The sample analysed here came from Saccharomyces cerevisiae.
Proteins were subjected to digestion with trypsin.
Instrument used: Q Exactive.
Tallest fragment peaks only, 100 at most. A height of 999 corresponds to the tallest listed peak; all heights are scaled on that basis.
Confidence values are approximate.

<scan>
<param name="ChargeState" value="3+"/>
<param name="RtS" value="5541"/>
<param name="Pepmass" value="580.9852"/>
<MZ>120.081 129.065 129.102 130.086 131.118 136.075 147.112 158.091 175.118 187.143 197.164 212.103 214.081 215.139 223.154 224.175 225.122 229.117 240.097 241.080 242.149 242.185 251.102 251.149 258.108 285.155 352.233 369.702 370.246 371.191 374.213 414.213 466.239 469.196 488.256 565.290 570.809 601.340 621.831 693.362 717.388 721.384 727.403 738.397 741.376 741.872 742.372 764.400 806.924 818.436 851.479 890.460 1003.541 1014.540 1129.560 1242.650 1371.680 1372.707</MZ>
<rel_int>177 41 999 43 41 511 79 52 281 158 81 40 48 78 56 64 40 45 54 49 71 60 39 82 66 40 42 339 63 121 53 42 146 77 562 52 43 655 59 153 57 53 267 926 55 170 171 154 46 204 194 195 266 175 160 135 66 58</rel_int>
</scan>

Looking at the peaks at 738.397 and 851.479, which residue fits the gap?
A residue mass of 113.084, that of leucine or isoleucine (L/I), matches the observed gap of 113.082.

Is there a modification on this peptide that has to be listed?
No, none to report.

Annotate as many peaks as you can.
175.12 (y1), 374.21 (y3), 488.26 (y4), 601.34 (y5), 738.40 (y6), 369.70 (y6(2+)), 851.48 (y7), 1014.54 (y8), 565.29 (y9(2+)), 1242.65 (y10), 621.83 (y10(2+)), 806.92 (y13(2+)), 242.19 (b2), 370.25 (b3), 727.40 (b6), 890.46 (b7), 1003.54 (b8), 570.81 (b9(2+)), 158.09 (y1-NH3), 741.38 (y12-H2O(2+)), 741.87 (y12-NH3(2+)), 224.18 (b2-H2O), 352.23 (b3-H2O), 223.15 (internal-IH-CO), 229.12 (internal-LD), 240.10 (internal-QE-H2O), 242.15 (internal-LQ), 251.15 (internal-IH), 258.11 (internal-QE), 371.19 (internal-LQE), 414.21 (internal-YIH), 136.08 (imm. Y), 742.37 (y12-NH3(2+)+i)

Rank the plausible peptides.
KLQELDYIHLNAQR [99%]

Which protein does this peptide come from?
Mitofusin FZO1 (FZO1, P38297), residues 772 to 785.

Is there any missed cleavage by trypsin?
The number of missed sites is 1: after K1.